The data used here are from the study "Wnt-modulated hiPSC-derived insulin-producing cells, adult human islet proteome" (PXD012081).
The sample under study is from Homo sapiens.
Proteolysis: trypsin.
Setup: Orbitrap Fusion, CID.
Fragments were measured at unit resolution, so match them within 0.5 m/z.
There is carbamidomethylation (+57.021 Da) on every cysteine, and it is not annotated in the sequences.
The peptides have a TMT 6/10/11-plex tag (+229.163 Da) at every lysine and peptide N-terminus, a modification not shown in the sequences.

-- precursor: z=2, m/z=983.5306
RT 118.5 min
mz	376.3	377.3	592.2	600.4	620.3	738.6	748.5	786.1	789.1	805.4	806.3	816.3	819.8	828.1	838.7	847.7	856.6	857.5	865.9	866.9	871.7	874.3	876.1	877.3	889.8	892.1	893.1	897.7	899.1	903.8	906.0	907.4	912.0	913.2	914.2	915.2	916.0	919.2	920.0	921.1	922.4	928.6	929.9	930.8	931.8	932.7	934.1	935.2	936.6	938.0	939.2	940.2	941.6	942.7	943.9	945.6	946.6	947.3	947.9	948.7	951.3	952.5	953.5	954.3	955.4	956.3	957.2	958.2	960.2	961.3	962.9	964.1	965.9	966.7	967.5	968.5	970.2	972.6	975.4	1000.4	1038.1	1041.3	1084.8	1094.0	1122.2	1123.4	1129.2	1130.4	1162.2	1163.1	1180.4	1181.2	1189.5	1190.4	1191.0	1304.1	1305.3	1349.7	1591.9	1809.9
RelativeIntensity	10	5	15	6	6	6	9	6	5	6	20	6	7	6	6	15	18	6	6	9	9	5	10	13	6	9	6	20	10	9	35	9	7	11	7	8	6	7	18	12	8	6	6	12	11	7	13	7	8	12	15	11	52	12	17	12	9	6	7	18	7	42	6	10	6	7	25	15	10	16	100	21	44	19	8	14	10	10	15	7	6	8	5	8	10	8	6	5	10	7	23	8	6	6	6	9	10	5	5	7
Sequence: FLEEGNLEAAASEK (prob. 0.90)
Molecular formula: C81[13C]8H142N18[15N]2O29; Calculated mass: 1965.0461 Da; Precursor error: +0.3 ppm; Bonds covered: 3 of 13; Stretches of unproven order: F1-E4, G5-A11, S12-E13
Fragment assignments:
  376.3 y1
  592.2 y3
  748.5 b4